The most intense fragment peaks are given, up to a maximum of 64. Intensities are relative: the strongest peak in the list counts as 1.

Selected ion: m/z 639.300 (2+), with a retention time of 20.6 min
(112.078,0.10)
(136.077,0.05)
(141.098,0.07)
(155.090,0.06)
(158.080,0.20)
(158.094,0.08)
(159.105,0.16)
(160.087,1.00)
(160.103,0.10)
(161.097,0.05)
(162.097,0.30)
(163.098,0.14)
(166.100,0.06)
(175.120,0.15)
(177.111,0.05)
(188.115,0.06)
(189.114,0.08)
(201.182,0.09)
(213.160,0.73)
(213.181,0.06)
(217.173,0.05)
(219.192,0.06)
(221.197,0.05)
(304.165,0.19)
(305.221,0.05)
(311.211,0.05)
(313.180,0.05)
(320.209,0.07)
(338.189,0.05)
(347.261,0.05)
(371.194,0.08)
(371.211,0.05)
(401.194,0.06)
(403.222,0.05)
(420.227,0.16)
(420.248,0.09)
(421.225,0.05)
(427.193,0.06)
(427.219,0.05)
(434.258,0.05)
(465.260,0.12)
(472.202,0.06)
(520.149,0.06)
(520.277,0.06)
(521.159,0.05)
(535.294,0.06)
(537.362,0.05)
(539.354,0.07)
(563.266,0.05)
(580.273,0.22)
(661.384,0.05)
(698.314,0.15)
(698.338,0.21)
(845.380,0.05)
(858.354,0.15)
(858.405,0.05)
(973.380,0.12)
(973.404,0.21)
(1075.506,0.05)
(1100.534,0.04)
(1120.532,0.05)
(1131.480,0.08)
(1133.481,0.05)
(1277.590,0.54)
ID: [iTRAQ8plex]-DYDFEER 90%
Mods: an iTRAQ 8-plex tag on the N-terminus | Elemental formula: C49[13C]7H80N13[15N]O20 | Theoretical neutral mass: 1276.5879 Da | Explained intensity: 15% | Bonds covered: 4 of 6 | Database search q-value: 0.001 | Source protein: Zinc finger matrin-type protein 2 (Zmat2, Q9CPW7) | Location: 139-145 | Neutral mass: 1276.585 Da
Peaks accounted for: 136.077 = imm Y; 158.094 = y1-NH3; 175.120 = y1; 304.165 = y2; 420.248 = b1; 580.273 = y4; 698.338 = b3; 858.354 = y6

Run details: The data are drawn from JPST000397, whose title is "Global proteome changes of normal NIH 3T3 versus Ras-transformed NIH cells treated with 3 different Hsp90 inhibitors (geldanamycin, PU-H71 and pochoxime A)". The sample originates from Mus musculus. Experimental condition: material: cultured fibroblast cells; time: 24 h treatment; medium: DMEM with 10% fetal bovine serum; mixed in run: normal NIH-3T3 and Ras-transformed NIH-3T3 cells treated with vehicle (DMSO), geldanamycin, PU-H71 or pochoxime A. Protein digestion was performed with trypsin. The data come from TripleTOF 5600.